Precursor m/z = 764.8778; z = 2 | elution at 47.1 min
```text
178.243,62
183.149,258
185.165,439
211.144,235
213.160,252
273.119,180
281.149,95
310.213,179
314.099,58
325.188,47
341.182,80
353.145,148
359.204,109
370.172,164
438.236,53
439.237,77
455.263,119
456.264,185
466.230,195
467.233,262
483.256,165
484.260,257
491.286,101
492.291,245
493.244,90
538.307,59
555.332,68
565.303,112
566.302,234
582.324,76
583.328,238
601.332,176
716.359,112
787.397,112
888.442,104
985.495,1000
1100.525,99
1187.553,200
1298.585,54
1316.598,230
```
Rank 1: LVESDPTADLESPR (confidence 99%)
Modified residues: none; Elemental formula: C64H105N17O26; Precursor mass error: -0.4 ppm; Matched intensity: 42%; Backbone bonds with an ion: 9 of 13; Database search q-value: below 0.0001; Species: Moorella thermoacetica
Peak assignments: 985.495: y9 | 185.165: a2 | 213.160: b2 | 1316.598: y12 | 1187.553: y11 | 601.332: y5 | 716.359: y6 | 787.397: y7 | 359.204: y3 | 888.442: y8 | 1100.525: y10 | 1298.585: y12-H2O

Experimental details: The sample material stems from Moorella thermoacetica ATCC 39073. The sample: strain: ATCC 39073. Proteolysis was carried out with trypsin. The spectra come from Orbitrap Fusion Lumos, and fragmentation was by HCD.